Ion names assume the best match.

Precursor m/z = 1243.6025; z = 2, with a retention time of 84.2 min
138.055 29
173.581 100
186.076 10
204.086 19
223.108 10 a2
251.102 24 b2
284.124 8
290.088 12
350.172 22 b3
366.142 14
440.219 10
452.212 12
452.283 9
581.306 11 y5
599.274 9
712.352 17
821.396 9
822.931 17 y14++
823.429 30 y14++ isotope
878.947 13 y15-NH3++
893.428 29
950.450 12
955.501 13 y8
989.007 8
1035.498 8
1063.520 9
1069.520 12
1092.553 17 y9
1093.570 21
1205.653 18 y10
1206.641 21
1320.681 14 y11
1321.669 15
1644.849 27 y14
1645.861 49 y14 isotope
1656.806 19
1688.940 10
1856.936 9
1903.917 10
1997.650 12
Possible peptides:
1) SYVYAEEPNIDIHNFLGTFTR: highly likely
Modified residues: none; Elemental formula: C114H164N28O35; Theoretical neutral mass: 2485.1914 Da; Precursor error: -0.4 ppm; Bonds covered: 8 of 20; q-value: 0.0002; Source protein: Probable phospholipid-transporting ATPase IIA (Atp9a, O70228); Species: Mus musculus; Neutral mass: 2485.190 Da; Order taken from the database: S1-Y2, Y4-E7, P8-I10, N14-L16, G17-R21

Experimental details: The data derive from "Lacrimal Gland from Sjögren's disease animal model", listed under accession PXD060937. Organism of origin: Mus musculus. Conditions of this sample: material: lacrimal gland; strain: BALB/c; health: healthy control; time: 38 weeks of age; extract: urea lysate, S-Trap tryptic digest. The sample was digested using trypsin. The mass spectrometer used was Orbitrap Fusion ETD, with HCD as the fragmentation method.